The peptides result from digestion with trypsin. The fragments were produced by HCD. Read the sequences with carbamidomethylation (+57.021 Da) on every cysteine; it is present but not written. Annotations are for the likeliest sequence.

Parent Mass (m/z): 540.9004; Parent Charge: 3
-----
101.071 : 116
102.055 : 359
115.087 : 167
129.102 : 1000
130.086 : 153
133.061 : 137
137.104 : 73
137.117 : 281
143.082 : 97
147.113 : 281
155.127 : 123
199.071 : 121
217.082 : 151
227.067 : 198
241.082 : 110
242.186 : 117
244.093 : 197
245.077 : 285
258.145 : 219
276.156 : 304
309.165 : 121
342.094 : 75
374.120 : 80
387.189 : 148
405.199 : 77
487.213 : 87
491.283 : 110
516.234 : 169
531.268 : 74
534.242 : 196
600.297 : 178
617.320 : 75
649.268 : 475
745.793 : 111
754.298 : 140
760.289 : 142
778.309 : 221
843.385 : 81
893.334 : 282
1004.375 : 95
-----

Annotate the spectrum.
  129.102 y1-H2O+
  649.268 y5+
  102.055 immonium E
  276.156 y2+
  245.077 int(DE)
  893.334 y7+
  147.113 y1+
  778.309 y6+
  258.145 y2-H2O+
  227.067 int(DE-H2O)
  244.093 int(DQ)
  534.242 y4+
  600.297 b5+
  516.234 y4-H2O+
  130.086 y1-NH3+
  217.082 int(DE-CO)
  387.189 y3-H2O+
  754.298 y12++
  242.186 b2+
  101.071 immonium Q
  745.793 y12-NH3++
  1004.375 y8-NH3+
  487.213 int(KDQD)
  843.385 b7+
  374.120 int(EDE)
  405.199 y3+

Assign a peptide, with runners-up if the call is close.
LKDQDQDEDEEEK (99%)

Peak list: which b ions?
b2, b5 and b7.